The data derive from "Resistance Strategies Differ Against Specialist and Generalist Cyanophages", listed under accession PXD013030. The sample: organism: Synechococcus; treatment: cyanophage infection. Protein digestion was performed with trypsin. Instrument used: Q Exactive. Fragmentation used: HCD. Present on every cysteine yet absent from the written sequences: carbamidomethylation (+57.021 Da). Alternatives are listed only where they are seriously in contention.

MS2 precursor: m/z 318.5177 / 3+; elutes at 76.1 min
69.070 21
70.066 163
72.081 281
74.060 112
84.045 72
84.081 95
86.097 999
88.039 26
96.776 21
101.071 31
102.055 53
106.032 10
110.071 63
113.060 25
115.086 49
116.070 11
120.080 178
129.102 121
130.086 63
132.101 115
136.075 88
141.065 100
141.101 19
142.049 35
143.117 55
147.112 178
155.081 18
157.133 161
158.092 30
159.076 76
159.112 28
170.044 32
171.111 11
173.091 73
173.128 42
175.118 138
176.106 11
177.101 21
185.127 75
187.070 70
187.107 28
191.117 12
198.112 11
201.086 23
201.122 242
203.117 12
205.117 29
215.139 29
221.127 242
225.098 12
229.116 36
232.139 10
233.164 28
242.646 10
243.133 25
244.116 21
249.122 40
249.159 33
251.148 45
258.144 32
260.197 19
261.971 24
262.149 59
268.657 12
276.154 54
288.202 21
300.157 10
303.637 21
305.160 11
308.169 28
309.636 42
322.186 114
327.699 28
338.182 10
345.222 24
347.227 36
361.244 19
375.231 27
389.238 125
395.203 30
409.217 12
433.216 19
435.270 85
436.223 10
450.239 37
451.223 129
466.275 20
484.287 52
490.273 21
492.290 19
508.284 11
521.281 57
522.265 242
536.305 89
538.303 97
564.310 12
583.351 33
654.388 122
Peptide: ADIAVHSLK
Estimated probability: 99%
PTMs: none | Elemental formula: C42H72N12O13 | Mass error: -3.0 ppm | Explained intensity: 39% | Bonds covered: 7 of 8 | Neutral mass: 952.531 Da | Order not shown by the fragments: A1-D2
Identified fragments:
mz,ion
72.081,immonium V
74.060,y1^2+
84.081,immonium K-NH3
86.097,immonium L/I
88.039,immonium D
110.071,immonium H
129.102,y1-H2O
130.086,y1-NH3
147.112,y1
159.076,a2
187.070,b2
242.646,y4^2+
260.197,y2
300.157,b3
308.169,internal-AVH
327.699,y6^2+
338.182,internal-HSL
347.227,y3
375.231,y7-H2O^2+
395.203,internal-AVHS
466.275,y4-H2O
484.287,y4
583.351,y5
654.388,y6